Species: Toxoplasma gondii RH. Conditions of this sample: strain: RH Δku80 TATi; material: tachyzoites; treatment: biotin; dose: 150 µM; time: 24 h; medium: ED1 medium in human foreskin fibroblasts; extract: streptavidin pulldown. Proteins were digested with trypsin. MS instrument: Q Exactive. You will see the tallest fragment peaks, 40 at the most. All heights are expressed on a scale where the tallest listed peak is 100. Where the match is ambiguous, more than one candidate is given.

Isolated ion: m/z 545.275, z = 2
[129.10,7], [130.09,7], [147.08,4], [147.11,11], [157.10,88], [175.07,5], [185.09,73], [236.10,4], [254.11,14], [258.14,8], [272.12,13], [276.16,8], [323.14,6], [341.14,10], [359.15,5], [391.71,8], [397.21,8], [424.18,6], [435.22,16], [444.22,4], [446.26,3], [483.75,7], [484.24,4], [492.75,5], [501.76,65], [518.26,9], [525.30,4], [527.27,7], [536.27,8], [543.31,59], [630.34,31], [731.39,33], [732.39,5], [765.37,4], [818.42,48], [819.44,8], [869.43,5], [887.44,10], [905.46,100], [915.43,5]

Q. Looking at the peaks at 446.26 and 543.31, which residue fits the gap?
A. Taking the difference yields 97.05, in agreement with proline (P), residue mass 97.05.

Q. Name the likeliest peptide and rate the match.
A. {"SPSSTSPGLEK": "99%"}

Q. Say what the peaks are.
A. 129.10 = y1-H2O+, 130.09 = y1-NH3+, 147.08 = internal SS-CO, 147.11 = y1+, 157.10 = a2+, 175.07 = internal SS, 185.09 = b2+, 254.11 = b3-H2O+, 258.14 = y2-H2O+, 272.12 = b3+, 276.16 = y2+, 341.14 = b4-H2O+, 359.15 = b4+, 397.21 = internal PGLE, 444.22 = y9-H2O++, 446.26 = y4+, 492.75 = y10-H2O++, 501.76 = y10++, 525.30 = y5-H2O+, 536.27 = precursor-H2O++, 543.31 = y5+, 630.34 = y6+, 731.39 = y7+, 818.42 = y8+, 887.44 = y9-H2O+, 905.46 = y9+